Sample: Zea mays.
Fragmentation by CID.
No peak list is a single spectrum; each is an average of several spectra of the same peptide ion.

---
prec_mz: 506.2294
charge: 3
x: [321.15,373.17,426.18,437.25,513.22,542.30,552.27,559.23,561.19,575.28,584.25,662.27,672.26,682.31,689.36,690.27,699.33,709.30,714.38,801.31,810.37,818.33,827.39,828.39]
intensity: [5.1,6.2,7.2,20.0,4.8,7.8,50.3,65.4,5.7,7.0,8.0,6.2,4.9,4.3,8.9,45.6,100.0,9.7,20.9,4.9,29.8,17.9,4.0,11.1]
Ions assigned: 321.15 [y2-NH3], 373.17 [b3], 426.18 [b4-H2O], 437.25 [y3], 552.27 [y4], 559.23 [b5], 662.27 [a6], 672.26 [b6-H2O], 682.31 [y5-NH3], 690.27 [b6], 699.33 [y5], 801.31 [b7-NH3], 810.37 [y6-NH3], 818.33 [b7], 827.39 [y6]
Rank 1: KEDADMQFDVYR, probability 0.99
Formula: C65H97N17O23S
Calculated mass: 1515.6664 Da
Order taken from the database: K1-D3, A4-D5, V10-R12